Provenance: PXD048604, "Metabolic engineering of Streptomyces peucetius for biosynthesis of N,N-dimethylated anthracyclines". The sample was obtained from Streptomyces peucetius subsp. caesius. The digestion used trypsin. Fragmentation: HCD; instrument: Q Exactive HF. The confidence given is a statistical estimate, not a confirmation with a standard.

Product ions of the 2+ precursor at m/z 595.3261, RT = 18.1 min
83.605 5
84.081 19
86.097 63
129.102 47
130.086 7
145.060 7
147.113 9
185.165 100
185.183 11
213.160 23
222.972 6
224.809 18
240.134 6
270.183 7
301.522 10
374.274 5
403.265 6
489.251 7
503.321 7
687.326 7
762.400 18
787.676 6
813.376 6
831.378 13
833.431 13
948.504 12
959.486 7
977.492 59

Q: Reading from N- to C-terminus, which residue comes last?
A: It is lysine (K).

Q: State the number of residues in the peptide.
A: 12 residues in total.

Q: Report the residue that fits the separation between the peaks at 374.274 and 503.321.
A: The residue matching the gap of 129.047 is glutamate (E), residue mass 129.043.

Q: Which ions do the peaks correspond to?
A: 147.113: y1 +K; 374.274: y3 +KV; 503.321: y4 +E; 762.400: y7 +GSD; 833.431: y8 +A; 977.492: y10 +GS; 489.251: y10++; 213.160: b2 +VI; 270.183: b3 +G; 687.326: b8; 129.102: y1-H2O; 130.086: y1-NH3; 959.486: y10-H2O; 185.165: a2; 145.060: internal GS; 84.081: imm K-NH3; 86.097: imm L/I

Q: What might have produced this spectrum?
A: VIGSAGSDEKVK
Probability correct: 0.99

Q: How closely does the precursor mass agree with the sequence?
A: The deviation from the calculated m/z of 595.3248 is +2.2 ppm.

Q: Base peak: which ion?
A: m/z 185.165 represents a2, namely the first 2 residues (VI), charge 1+, minus CO.